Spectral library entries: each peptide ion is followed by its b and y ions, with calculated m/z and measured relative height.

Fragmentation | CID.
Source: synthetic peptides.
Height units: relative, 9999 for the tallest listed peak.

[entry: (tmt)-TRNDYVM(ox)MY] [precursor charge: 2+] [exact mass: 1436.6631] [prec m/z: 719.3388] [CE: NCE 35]
m/e I Ion
358.698 3999 b4^2+
440.230 1999 b5^2+
460.157 1000 y3
489.764 1999 b6^2+
563.282 9999 b7^2+
628.802 6000 b8^2+
978.521 3000 b6
1125.556 1000 b7

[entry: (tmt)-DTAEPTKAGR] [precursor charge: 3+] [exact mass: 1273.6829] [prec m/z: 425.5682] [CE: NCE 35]
m/e I Ion
175.119 1200 y1
216.140 200 y4^2+
232.140 200 y2
266.664 400 y5^2+
303.178 1400 y3
315.190 5097 y6^2+
345.197 600 b1
379.711 3798 y7^2+
415.230 9999 y8^2+
431.272 900 y4
446.245 500 b2
465.754 500 y9^2+
486.764 200 b7^2+
517.282 1999 b3
522.282 300 b8^2+
532.320 800 y5
550.793 1200 b9^2+
629.373 1400 y6
646.325 3601 b4
758.416 200 y7
844.425 200 b6

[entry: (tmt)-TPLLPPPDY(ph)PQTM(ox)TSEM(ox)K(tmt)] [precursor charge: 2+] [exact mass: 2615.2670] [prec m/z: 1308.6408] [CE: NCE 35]
m/e I Ion
523.311 300 y2
541.355 2500 b3
654.439 9999 b4
739.386 100 y4
751.492 500 b5
840.433 100 y5
884.872 100 y12^2+
933.399 500 y13^2+
981.925 3300 y14^2+
987.469 200 y6
1038.467 200 y15^2+
1060.624 1200 b8
1088.516 200 y7
1095.009 100 y16^2+
1143.535 900 y17^2+
1216.575 200 y8
1313.628 100 y9
1556.657 1100 y10
1671.684 200 y11
1768.737 500 y12
1865.790 1700 y13
1962.843 3999 y14
1964.928 2600 b15

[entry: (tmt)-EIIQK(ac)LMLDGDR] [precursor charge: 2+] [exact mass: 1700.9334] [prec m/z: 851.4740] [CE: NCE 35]
m/e I Ion
347.167 9999 y3
359.213 6298 b1
462.194 1000 y4
472.297 5698 b2
559.287 400 y9^2+
564.338 100 b7^2+
575.278 1300 y5
585.381 3999 b3
615.829 100 y10^2+
620.880 100 b8^2+
672.371 200 y11^2+
678.394 200 b9^2+
706.319 1899 y6
706.905 1800 b10^2+
713.440 3200 b4
764.418 100 b11^2+
819.403 3000 y7
883.545 4299 b5
989.508 1800 y8
996.629 3999 b6
1117.567 1600 y9
1127.670 1899 b7
1230.651 1700 y10
1240.754 800 b8
1343.735 1100 y11
1355.781 2900 b9
1527.829 700 b11

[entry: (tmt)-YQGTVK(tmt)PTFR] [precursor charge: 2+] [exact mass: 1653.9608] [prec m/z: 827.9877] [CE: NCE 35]
m/e I Ion
322.187 300 y2
393.234 4499 b1
423.235 200 y3
439.276 100 y5^2+
488.811 300 y6^2+
520.288 6899 y4
521.292 5097 b2
539.335 300 y7^2+
567.845 3100 y8^2+
578.314 1500 b3
616.874 100 b7^2+
631.875 2099 y9^2+
667.398 2099 b8^2+
679.361 2400 b4
740.932 3000 b9^2+
778.430 3300 b5
877.546 3300 y5
976.614 1899 y6
1077.662 1500 y7
1134.683 7900 y8
1135.688 9999 b6
1262.742 7201 y9
1333.788 400 b8
1480.856 3501 b9

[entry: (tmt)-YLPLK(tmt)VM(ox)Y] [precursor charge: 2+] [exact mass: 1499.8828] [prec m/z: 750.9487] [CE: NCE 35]
m/e I Ion
329.117 300 y2
393.234 6899 b1
498.293 400 y6^2+
506.318 9999 b2
537.360 5000 b5^2+
554.836 700 y7^2+
586.894 5200 b6^2+
603.370 200 b3
660.412 3401 b7^2+
716.454 1000 b4
785.443 1000 y4
898.527 300 y5
995.580 9501 y6
1073.712 400 b5
1108.664 2800 y7
1172.781 600 b6

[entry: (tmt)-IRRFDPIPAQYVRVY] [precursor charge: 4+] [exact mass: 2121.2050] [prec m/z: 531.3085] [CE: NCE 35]
m/e I Ion
306.522 1999 b5^3+
338.873 100 b6^3+
350.195 400 y5^2+
376.568 1200 b7^3+
408.919 1100 b8^3+
414.224 200 y6^2+
432.598 2700 b9^3+
437.251 600 y3
459.280 3798 b5^2+
475.284 9999 b10^3+
498.269 600 y8^2+
499.355 700 b2
507.806 100 b6^2+
536.319 1200 y4
562.661 300 b12^3+
564.348 1500 b7^2+
603.338 300 y10^2+
614.695 400 b13^3+
648.393 2700 b9^2+
655.456 100 b3
699.382 3501 y5
712.422 3601 b10^2+
793.954 500 b11^2+
827.441 600 y6
898.478 100 y7
995.531 300 y8
1205.668 200 y10

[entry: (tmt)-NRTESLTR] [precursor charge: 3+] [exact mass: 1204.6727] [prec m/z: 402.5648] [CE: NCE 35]
m/e I Ion
175.119 9999 y1
250.661 3332 b2^2+
276.167 3332 y2
344.213 3332 b1
365.706 8334 b4^2+
389.251 3332 y3
409.222 3332 b5^2+
465.764 5000 b6^2+
476.283 9999 y4
500.314 1666 b2
516.288 8334 b7^2+
605.325 3332 y5

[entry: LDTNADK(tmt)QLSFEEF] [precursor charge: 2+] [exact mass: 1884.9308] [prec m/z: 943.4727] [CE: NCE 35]
m/e I Ion
295.129 200 y2
330.166 200 b3
424.171 400 y3
444.209 100 b4
494.269 300 b7^2+
515.246 200 b5
558.298 300 b8^2+
571.240 900 y4
614.840 700 b9^2+
628.840 100 y8^2+
630.273 1100 b6
658.272 1999 y5
686.353 400 y9^2+
731.891 1500 b11^2+
771.356 1400 y6
778.893 3501 y11^2+
796.412 4099 b12^2+
829.417 1800 y12^2+
860.933 7402 b13^2+
886.931 800 y13^2+
899.415 2400 y7
987.531 2600 b7
1115.589 4099 b8
1228.673 9999 b9
1256.672 1700 y8
1315.706 3601 b10
1371.699 1000 y9
1442.736 500 y10
1462.774 2500 b11
1591.817 500 b12

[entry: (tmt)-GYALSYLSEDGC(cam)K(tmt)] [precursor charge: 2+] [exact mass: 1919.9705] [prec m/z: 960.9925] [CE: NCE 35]
m/e I Ion
287.192 400 b1
376.276 1200 y1
450.255 1999 b2
521.292 3000 b3
536.306 300 y2
593.328 9999 y3
634.376 3100 b4
708.355 2099 y4
721.408 2800 b5
837.397 1100 y5
884.472 2800 b6
924.429 4299 y6
997.556 2900 b7
1037.513 2600 y7
1084.588 1000 b8
1200.577 2199 y8
1213.630 1200 b9
1287.609 3601 y9
1328.657 7402 b10
1385.679 300 b11
1400.693 1400 y10
1471.730 1100 y11
1545.709 400 b12
1634.793 200 y12

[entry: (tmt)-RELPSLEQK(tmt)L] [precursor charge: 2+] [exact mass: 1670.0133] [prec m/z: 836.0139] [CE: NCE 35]
m/e I Ion
386.271 1100 b1
489.360 500 y2
515.314 900 b2
591.838 300 b8^2+
617.418 1800 y3
628.398 900 b3
746.461 800 y4
770.467 9999 b9^2+
812.483 400 b5
859.545 300 y5
925.567 500 b6
946.577 200 y6
1043.630 2700 y7
1054.609 1999 b7
1156.714 1400 y8
1182.668 500 b8
1285.756 1300 y9

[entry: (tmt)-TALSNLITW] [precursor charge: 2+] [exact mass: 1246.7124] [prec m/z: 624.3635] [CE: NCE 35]
m/e I Ion
205.097 944 y1
306.145 6039 y2
419.229 755 y3
515.339 377 b3
602.371 944 b4
716.414 377 b5
829.498 1321 b6
942.582 9999 b7
1043.630 2641 b8

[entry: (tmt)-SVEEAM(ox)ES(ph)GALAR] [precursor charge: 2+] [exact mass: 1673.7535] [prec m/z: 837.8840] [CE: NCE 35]
m/e I Ion
246.156 700 y2
317.202 1500 b1
359.240 6401 y3
392.173 300 y7^2+
416.271 1600 b2
430.277 600 y4
465.691 200 y8^2+
487.299 9999 y5
501.210 800 y9^2+
545.313 6298 b3
565.731 400 y10^2+
630.252 900 y11^2+
654.297 2700 y6
674.356 4799 b4
679.786 200 y12^2+
745.393 3798 b5
783.340 2800 y7
892.428 1500 b6
930.375 500 y8
1001.412 2800 y9
1021.471 6201 b7
1130.455 1200 y10
1188.469 600 b8
1245.491 100 b9
1259.497 700 y11
1316.528 1600 b10
1358.566 200 y12
1429.612 1400 b11
1500.649 1899 b12

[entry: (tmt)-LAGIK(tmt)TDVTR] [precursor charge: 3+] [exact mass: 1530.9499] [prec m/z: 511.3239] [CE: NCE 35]
m/e I Ion
175.119 600 y1
343.254 400 b1
375.235 2900 y3
414.291 200 b2
471.313 1000 b3
490.262 200 y4
521.855 200 b6^2+
531.329 100 y7^2+
559.840 400 y8^2+
579.368 9999 b7^2+
584.397 200 b4
591.310 100 y5
595.359 1300 y9^2+
628.903 1500 b8^2+
679.426 1400 b9^2+